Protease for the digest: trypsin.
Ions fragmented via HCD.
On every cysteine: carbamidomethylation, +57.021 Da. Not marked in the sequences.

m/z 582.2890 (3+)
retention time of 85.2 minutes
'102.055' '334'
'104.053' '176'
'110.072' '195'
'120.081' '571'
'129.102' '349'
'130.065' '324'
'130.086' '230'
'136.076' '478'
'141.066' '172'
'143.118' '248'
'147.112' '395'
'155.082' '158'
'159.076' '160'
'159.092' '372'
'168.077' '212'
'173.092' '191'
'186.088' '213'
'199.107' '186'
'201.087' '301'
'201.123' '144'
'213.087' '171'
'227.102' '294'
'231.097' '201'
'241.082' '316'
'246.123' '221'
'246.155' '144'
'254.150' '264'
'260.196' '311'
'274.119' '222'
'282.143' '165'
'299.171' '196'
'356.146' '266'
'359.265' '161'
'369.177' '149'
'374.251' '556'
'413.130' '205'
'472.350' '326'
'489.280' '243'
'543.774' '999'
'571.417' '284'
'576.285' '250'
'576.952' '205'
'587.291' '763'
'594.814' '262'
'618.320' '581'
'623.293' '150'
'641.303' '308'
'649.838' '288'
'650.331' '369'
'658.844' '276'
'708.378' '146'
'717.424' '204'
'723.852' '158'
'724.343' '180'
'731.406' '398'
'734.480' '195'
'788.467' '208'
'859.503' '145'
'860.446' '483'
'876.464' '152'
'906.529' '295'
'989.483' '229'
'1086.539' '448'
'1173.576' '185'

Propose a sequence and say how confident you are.
QGISWSPEEIEDARK
ID confidence: 0.99

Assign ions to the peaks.
imm. E 102.06, y1-H2O 129.10, y1-NH3 130.09, y1 147.11, imm. W 159.09, b2-H2O 168.08, b2 186.09, PE-CO internal 199.11, IS internal 201.12, PE internal 227.10, SW-CO internal 246.12, SW internal 274.12, b3-NH3 282.14, b3 299.17, PEE internal 356.15, b4-NH3 369.18, y3 374.25, y4 489.28, y9²⁺ 543.77, parent-H2O³⁺ 576.29, y10²⁺ 587.29, y5 618.32, b6-H2O 641.30, y12²⁺ 723.85, y6 731.41, y7 860.45, y8 989.48, y9 1086.54, y10 1173.58

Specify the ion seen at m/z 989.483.
The identity of the m/z 989.483 peak is y8: the last 8 residues (EEIEDARK), charge 1+.

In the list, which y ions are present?
y1, y3, y4, y5, y6, y7, y8, y9, y10 and y12.

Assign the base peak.
The signal at m/z 543.774 corresponds to y9²⁺, namely the last 9 residues (PEEIEDARK), charge 2+.

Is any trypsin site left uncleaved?
After R14; 1 in total.